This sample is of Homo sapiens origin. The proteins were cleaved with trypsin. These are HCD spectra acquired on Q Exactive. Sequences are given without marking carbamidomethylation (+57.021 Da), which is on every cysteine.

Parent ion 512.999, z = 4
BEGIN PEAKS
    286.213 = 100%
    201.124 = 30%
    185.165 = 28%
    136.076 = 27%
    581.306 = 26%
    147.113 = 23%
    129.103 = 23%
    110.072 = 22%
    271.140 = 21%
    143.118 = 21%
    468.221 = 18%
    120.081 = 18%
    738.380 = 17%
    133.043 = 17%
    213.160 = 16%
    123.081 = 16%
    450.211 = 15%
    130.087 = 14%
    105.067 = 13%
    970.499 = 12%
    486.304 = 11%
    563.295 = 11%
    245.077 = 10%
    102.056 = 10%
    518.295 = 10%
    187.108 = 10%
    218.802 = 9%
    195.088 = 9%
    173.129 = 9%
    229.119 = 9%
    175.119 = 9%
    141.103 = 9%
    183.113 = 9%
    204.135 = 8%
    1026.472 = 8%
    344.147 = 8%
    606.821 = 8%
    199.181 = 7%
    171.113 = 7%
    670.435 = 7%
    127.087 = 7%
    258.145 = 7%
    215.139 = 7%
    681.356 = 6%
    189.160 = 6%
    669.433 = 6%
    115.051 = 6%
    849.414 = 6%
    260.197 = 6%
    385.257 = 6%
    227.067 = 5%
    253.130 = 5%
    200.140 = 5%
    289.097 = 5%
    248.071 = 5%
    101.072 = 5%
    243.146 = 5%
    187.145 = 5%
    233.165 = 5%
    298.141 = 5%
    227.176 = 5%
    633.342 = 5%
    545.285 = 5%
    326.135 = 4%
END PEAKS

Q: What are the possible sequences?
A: {"GHTTALVEDVCQGYK(gg)EK": 0.99}

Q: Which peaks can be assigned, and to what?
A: Imm-Q at 101.072, Imm-E at 102.056, Imm-H at 110.072, y1-H2O at 129.103, y1-NH3 at 130.087, Imm-C(cam) at 133.043, Imm-Y at 136.076, y1 at 147.113, b2 at 195.088, y2-H2O at 258.145, internal VED-H2O at 326.135, internal VED at 344.147, b5-H2O at 450.211, b5 at 468.221, y3 at 518.295, b6-H2O at 563.295, b6 at 581.306, y4 at 681.356, y5 at 738.380, y6-NH3 at 849.414, y7 at 1026.472

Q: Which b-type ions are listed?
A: b2, b5 and b6.

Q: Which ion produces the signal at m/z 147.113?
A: The signal at m/z 147.113 corresponds to y1, namely the last residue (K), charge 1+.